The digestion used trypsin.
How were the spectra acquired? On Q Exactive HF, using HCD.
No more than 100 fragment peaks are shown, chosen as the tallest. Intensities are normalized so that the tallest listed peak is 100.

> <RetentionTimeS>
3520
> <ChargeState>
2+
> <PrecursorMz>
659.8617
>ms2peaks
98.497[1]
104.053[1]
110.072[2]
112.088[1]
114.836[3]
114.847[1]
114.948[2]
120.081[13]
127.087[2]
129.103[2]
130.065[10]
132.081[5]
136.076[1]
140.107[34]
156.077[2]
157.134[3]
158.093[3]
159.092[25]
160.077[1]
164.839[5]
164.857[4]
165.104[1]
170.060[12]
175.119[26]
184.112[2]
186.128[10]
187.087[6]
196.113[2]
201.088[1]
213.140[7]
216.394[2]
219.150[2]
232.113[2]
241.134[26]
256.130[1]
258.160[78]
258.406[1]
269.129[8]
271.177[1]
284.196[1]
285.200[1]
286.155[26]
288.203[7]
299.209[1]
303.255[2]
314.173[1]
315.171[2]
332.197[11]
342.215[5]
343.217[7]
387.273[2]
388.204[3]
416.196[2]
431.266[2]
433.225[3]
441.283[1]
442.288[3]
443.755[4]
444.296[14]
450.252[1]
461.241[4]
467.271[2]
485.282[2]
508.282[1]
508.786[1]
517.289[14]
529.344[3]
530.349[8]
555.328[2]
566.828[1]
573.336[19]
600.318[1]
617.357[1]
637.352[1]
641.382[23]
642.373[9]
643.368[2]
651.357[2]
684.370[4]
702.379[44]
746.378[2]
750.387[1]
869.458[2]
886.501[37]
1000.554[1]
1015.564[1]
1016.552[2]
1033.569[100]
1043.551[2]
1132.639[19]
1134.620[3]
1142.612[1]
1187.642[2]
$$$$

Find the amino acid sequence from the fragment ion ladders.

Since the precursor at m/z 659.8617 has charge 2+, its neutral mass is 1317.709 Da.

y fragments, read from the C-terminus, starting with one water and one proton (19.018):
y1 175.119: +156.101 = R
y2 288.203: +113.084 = L/I
y3 387.273: +99.070 = V
y4 444.296: +57.023 = G
y5 573.336: +129.040 = E
y6 702.379: +129.043 = E
y(n) 886.501: +184.122 = possibly A + L/I
y(n) 1033.569: +147.068 = F
y(n) 1132.639: +99.070 = V
From the last y ion to the whole peptide (MH+): 186.08 = W

Take a proton (1.007) as the start and read the b series from the N-terminus:
b2 286.155: +285.148 = possibly E + R, or V + W
b3 433.225: +147.070 = F

That gives WVF[184.122]EEGVLR; these steps do not settle the rest. Leu and Ile weigh the same, so both are written L.

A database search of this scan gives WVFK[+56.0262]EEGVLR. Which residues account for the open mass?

The gap of 184.122 is K[+56.0262], calculated 184.121.
The whole peptide comes to 1317.708 Da, against 1317.709 measured.

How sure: very likely
Fragment annotation:
y(8): 1033.569
a(2): 258.160
y(6): 702.379
y(7): 886.501
y(1): 175.119
b(2): 286.155
imm. W: 159.092
y(9): 1132.639
y(5): 573.336
y(4): 444.296
y(8)(2+): 517.289
imm. F: 120.081
internal FK[+56.0262]: 332.197
y(2): 288.203
y(7)(2+): 443.755
internal FK[+56.0262]E: 461.241
y(6)-H2O: 684.370
b(3): 433.225
y(1)-NH3: 158.093
y(8)-NH3: 1016.552
y(5)-H2O: 555.328
internal VFK[+56.0262]: 431.266
y(3): 387.273
imm. R-NH3: 112.088
y(2)-NH3: 271.177
y(8)-H2O: 1015.564
internal K[+56.0262]E: 314.173
y(8)-H2O(2+) isotope: 508.786
y(8)-H2O(2+): 508.282
y(9)(2+): 566.828
b(4)-NH3: 600.318